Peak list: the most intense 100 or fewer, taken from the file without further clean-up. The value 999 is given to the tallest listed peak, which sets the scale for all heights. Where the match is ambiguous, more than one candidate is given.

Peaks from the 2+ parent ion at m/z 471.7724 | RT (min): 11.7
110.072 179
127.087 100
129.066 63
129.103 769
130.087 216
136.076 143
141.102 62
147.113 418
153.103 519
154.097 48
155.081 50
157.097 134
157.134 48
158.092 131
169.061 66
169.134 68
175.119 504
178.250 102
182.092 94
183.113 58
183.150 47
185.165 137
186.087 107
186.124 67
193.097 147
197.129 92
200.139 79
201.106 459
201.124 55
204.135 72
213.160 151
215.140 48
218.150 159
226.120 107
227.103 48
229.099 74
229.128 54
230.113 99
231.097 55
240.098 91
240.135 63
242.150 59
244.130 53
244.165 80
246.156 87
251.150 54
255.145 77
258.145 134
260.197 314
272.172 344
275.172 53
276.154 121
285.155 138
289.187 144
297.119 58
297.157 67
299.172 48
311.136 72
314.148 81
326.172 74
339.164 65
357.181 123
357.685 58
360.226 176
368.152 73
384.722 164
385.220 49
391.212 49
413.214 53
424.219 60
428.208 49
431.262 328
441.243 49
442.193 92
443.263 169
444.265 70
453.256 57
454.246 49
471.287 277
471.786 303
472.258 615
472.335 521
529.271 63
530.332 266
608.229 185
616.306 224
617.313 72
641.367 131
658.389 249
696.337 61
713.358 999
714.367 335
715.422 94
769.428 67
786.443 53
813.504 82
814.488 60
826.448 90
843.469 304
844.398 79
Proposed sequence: VGQQVAAAAK (confidence 99%)
Calculated monoisotopic mass: 941.5294 Da; Mass error: +0.9 ppm; Backbone bonds with an ion: 9 of 9; Measured neutral mass: 941.530 Da; Specificity: one end was not made by the enzyme
Annotated peaks:
129.103	a2
147.113	y1
431.262	y5
843.469	y9
530.332	y6
658.389	y7
130.087	y1-NH3
360.226	y4
218.150	y2
289.187	y3
285.155	b3
157.097	b2
641.367	y7-NH3
826.448	y9-NH3
314.148	int GQQ
200.139	y2-H2O
769.428	y8-NH3
242.150	int VAA
201.124	y2-NH3
413.214	b4
786.443	y8
385.220	a4
299.172	int QVA

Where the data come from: The sample derives from Moorella thermoacetica ATCC 39073. Conditions of this sample: strain: ATCC 39073. The protease used was trypsin. The instrument in this experiment was Orbitrap Fusion Lumos; ions were fragmented by HCD.